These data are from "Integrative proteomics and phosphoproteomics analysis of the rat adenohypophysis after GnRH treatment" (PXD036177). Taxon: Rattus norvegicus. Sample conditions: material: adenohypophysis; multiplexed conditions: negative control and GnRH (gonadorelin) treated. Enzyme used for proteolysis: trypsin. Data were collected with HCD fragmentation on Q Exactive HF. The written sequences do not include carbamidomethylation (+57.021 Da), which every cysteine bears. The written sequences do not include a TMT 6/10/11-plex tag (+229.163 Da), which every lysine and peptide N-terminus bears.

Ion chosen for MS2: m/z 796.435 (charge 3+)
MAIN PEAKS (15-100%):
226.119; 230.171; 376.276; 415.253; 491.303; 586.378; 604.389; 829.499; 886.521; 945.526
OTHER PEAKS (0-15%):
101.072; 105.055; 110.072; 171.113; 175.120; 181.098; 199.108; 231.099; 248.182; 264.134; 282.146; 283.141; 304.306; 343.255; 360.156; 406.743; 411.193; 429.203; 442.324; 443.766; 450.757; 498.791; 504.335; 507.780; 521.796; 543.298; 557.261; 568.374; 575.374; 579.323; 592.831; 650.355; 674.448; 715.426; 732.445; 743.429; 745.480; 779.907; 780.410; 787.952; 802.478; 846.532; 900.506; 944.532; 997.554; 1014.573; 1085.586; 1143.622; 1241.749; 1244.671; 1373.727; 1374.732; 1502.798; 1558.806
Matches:
1) IVGSPFDPTTEQGPQIDK	99%
PTMs: only the fixed ones
Chemical formula: C101[13C]8H173N23[15N]2O34
Explained intensity: 74%
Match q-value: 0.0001
Protein: Retinal dehydrogenase 2 (Aldh1a2, Q63639)
Precursor neutral mass: 2386.283 Da
Peak labels:
101.072 imm Q
171.113 int PT-CO
181.098 int PT-H2O
199.108 int PT
226.119 int PQ
230.171 intact tag
231.099 int TE
283.141 int QGP
343.255 b(1)
360.156 int PFD
376.276 y(1)
406.743 y(5)-NH3 2+
415.253 y(5) 2+
442.324 b(2)
443.766 y(6) 2+
491.303 y(2)
498.791 y(7)-H2O 2+
557.261 int PTTEQ
586.378 b(4)
604.389 y(3)
715.426 y(4)-NH3
732.445 y(4)
829.499 y(5)
886.521 y(6)
945.526 b(7)
997.554 y(7)-NH3
1014.573 y(7)
1143.622 b(9)
1244.671 b(10)
1373.727 b(11)
1374.732 b(11) 13C
1558.806 b(13)